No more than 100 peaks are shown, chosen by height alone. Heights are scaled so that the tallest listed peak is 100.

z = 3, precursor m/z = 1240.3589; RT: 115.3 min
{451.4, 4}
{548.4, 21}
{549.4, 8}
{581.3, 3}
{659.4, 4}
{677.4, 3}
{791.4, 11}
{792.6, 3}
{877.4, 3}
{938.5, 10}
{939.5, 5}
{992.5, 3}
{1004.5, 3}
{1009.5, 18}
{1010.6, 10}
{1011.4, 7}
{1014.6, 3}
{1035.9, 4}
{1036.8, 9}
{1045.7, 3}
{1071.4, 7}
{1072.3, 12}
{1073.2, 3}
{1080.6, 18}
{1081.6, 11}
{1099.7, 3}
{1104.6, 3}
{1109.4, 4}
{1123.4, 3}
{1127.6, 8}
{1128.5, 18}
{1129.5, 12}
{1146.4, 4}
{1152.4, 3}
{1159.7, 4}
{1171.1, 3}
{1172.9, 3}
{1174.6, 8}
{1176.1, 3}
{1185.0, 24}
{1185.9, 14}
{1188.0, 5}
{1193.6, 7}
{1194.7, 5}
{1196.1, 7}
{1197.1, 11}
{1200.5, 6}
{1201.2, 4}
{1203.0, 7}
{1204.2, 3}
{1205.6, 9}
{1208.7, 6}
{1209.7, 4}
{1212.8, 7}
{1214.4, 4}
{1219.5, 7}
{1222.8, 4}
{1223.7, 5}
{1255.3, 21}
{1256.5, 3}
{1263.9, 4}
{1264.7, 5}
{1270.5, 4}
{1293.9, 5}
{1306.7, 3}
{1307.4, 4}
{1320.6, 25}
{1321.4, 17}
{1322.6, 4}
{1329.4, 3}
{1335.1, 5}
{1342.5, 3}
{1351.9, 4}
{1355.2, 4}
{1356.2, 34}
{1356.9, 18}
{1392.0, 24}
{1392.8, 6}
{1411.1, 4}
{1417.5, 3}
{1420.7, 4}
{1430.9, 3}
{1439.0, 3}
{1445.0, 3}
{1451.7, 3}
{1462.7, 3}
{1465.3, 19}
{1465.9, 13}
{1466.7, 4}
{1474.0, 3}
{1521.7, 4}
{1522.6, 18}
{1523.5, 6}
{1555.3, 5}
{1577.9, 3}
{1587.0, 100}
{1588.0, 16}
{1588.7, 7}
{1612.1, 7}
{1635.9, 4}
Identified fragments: 451.4: y1, 548.4: y2, 677.4: y3, 791.4: y4, 938.5: y5, 1009.5: y6, 1080.6: y7, 1264.7: y9, 1577.9: y12, 1036.8: y16++, 1306.7: y22++, 1635.9: y25++, 1128.5: b16++, 1263.9: b19++, 1320.6: b20++, 1356.2: b21++, 1465.3: b23++, 659.4: y3-H2O, 1127.6: y18-H2O++, 549.4: y2 M+1, 792.6: y4 M+1, 939.5: y5 M+1, 1081.6: y7 M+1
Interpretation: [TMTpro]-SGEK[TMTpro]PLLGGSLMEYAILSAIAAM[Oxidation]NEPK[TMTpro] (firm)
Modifications: a TMTpro tag on the N-terminus, a TMTpro tag on K4, oxidation on M23 and a TMTpro tag on K27
Molecular formula: C147[13C]21H279N33[15N]6O49S2
Mass error: +1.1 ppm
Matched intensity: 30%
Cleavages seen: 14 of 26
Source protein: Heterochromatin protein 1-binding protein 3 (HP1BP3, Q5SSJ5)
Organism: Homo sapiens
Precursor neutral mass: 3718.055 Da
Order not shown by the fragments: S1-G2, E3-P5, L6-L11, M12-A15, L17-S18

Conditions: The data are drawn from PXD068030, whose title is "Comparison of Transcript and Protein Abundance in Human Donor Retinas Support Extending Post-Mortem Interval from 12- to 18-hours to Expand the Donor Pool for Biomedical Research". organism=Homo sapiens. Conditions of this sample: material: retina (macular punch inferior to fovea); mixed in multiplex: post-mortem interval 12 h and 18 h, 7 donors; fraction: high pH fraction 40% acetonitrile. The enzyme used for digestion was trypsin. Fragmentation: CID; instrument: Orbitrap Eclipse. Fragment masses are of low resolution, good to about 0.5 m/z.